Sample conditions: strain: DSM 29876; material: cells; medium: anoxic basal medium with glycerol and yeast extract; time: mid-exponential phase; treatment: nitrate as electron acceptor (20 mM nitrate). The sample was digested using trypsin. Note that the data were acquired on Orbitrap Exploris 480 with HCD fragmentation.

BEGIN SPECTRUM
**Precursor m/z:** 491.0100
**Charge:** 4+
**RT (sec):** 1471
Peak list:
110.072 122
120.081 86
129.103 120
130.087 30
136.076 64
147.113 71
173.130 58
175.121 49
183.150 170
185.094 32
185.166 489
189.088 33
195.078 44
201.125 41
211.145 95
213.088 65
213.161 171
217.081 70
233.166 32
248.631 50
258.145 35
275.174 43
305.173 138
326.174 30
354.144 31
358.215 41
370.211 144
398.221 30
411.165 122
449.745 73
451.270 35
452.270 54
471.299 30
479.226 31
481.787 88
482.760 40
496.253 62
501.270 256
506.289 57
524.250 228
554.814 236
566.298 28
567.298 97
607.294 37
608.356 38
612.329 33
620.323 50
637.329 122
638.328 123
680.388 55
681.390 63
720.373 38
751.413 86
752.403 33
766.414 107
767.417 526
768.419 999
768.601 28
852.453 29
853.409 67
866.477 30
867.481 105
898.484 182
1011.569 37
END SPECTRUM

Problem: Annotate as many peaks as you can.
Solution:
147.113 y(1)
275.174 y(2)
501.270 y(4)
638.328 y(5)
751.413 y(6)
898.484 y(7)
449.745 y(7)^2
1011.569 y(8)
506.289 y(8)^2
554.814 y(9)^2
370.211 y(9)^3
612.329 y(10)^2
217.081 b(2)
354.144 b(3)
411.165 b(4)
524.250 b(5)
637.329 b(6)
853.409 b(8)
129.103 y(1)-H2O
130.087 y(1)-NH3
258.145 y(2)-NH3
620.323 y(5)-H2O
767.417 y(13)-NH3^2
720.373 b(7)-H2O
189.088 a(2)
496.253 a(5)
183.150 internal PI-CO
185.094 internal DP-CO
211.145 internal PI
213.088 internal DP
326.174 internal DPI
358.215 internal PIF
398.221 internal FLH
471.299 internal PIFL
608.356 internal PIFLH
110.072 immonium H
120.081 immonium F

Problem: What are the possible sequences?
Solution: SEHGIITDPIFLHPEQK (confidence 99%)

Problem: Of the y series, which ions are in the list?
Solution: y1, y2, y4, y5, y6, y7, y8, y9 and y10.

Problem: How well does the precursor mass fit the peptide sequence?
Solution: Theory gives m/z 491.0086; the error is then +2.8 ppm.